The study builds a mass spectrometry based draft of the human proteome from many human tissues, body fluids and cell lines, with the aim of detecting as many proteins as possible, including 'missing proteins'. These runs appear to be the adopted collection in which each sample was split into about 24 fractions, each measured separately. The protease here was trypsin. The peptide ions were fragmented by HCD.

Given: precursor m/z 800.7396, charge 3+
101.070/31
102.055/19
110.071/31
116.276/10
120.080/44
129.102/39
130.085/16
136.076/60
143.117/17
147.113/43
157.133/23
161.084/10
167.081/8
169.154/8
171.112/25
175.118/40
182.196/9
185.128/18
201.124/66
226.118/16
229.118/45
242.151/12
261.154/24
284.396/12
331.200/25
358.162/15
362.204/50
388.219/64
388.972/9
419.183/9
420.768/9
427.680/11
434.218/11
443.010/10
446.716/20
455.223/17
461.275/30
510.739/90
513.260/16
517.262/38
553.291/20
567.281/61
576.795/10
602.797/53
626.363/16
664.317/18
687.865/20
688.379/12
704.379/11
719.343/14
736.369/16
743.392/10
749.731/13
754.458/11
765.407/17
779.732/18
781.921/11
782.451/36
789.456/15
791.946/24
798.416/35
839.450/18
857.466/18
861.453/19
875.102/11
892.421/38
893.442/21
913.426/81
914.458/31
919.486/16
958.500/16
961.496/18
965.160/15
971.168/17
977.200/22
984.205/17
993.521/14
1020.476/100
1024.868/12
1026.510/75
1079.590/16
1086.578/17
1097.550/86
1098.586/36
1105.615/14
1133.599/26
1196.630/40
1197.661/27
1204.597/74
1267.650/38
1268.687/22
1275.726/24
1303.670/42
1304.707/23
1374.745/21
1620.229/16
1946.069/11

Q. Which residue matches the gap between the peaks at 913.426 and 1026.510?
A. The peaks are 113.084 apart, matching leucine or isoleucine (L/I) with residue mass 113.084.

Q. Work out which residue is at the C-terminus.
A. It is lysine (K).

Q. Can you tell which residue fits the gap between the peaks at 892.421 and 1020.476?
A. The residue matching the gap of 128.055 is glutamine (Q), residue mass 128.059.

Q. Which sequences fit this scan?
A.
1. DLESRYQQLAVALDSSYVTNK (0.99)

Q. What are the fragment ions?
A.
b8 1020.476
b8++ 510.739
y10 1097.550
y8 913.426
y9 1026.510
b10 1204.597
a2 201.124
b9++ 567.281
imm Y 136.076
b10++ 602.797
y3 362.204
b2 229.118
y1 147.113
b11 1303.670
y11 1196.630
y1-H2O 129.102
b7 892.421
y12 1267.650
imm Q 101.070
y4 461.275
AV internal 171.112
y2 261.154
LA-CO internal 157.133
b12++ 687.865
b7++ 446.716
imm E 102.055
LA internal 185.128
AV-CO internal 143.117
y1-NH3 130.085
b3 358.162
QL internal 242.151